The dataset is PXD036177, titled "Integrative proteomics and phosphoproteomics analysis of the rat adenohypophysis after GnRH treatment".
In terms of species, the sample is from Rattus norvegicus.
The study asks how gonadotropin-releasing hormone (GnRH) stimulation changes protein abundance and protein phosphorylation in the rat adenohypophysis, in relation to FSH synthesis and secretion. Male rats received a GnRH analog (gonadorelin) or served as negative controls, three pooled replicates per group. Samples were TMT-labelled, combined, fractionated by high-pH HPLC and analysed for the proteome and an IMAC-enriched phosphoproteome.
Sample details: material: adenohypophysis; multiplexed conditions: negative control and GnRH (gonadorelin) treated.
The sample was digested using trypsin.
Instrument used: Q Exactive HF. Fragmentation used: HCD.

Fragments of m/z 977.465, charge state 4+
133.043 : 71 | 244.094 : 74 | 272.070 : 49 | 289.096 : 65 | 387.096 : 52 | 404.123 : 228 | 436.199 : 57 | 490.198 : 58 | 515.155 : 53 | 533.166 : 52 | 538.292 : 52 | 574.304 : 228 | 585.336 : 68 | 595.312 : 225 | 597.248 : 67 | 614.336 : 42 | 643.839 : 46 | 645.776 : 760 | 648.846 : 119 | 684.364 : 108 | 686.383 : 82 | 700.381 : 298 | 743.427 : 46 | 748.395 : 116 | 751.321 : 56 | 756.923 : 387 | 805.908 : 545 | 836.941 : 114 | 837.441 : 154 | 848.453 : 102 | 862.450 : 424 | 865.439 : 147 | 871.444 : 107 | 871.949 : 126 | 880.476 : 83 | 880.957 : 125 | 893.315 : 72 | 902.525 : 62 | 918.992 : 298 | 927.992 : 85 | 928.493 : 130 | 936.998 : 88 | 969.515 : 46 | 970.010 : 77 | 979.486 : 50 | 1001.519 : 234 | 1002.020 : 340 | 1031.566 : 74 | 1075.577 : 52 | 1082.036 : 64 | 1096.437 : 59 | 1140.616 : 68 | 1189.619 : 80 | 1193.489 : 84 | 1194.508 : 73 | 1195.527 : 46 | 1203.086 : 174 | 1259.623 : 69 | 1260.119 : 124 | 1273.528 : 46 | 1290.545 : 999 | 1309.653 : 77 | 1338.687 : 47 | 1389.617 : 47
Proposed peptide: [TMT6plex]-TQDGPHPINPLIC[Carbamidomethyl]SLEC[Carbamidomethyl]QDLVPPSEEWETC[Carbamidomethyl]R, secure, 99%
Mods: a TMT 6/10/11-plex tag on the N-terminus, carbamidomethylation on C13, carbamidomethylation on C17 and carbamidomethylation on C30; Formula: C164[13C]4H261N44[15N]O56S3; Calculated monoisotopic mass: 3905.8226 Da; Bond coverage: 17 of 30; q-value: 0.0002; Protein: Proenkephalin-B (Pdyn, P06300); Species: Rattus norvegicus; Precursor neutral mass: 3905.831 Da
Fragment ions: [(133.043, "imm C(cam)"), (244.094, "internal QD"), (289.096, "internal C[Carbamidomethyl]Q"), (404.123, "internal C[Carbamidomethyl]QD"), (436.199, "y3"), (490.198, "internal C[Carbamidomethyl]SLE"), (533.166, "internal EC[Carbamidomethyl]QD"), (538.292, "b8^2"), (574.304, "b3"), (595.312, "b9^2"), (597.248, "y9^2"), (643.839, "b10^2"), (645.776, "y10^2"), (700.381, "b11^2"), (751.321, "y5"), (756.923, "b12^2"), (836.941, "b13^2"), (837.441, "a6"), (865.439, "b6"), (871.444, "b14-H2O^2"), (871.949, "b14-NH3^2"), (927.992, "b15-H2O^2"), (928.493, "b15-NH3^2"), (936.998, "b15^2"), (1001.519, "b16^2"), (1002.020, "b16^2 M+1"), (1075.577, "b8"), (1096.437, "y8"), (1189.619, "b9"), (1193.489, "y9"), (1203.086, "b19^2"), (1259.623, "b20^2"), (1260.119, "b20^2 M+1"), (1273.528, "y10-NH3"), (1290.545, "y10"), (1389.617, "y11")]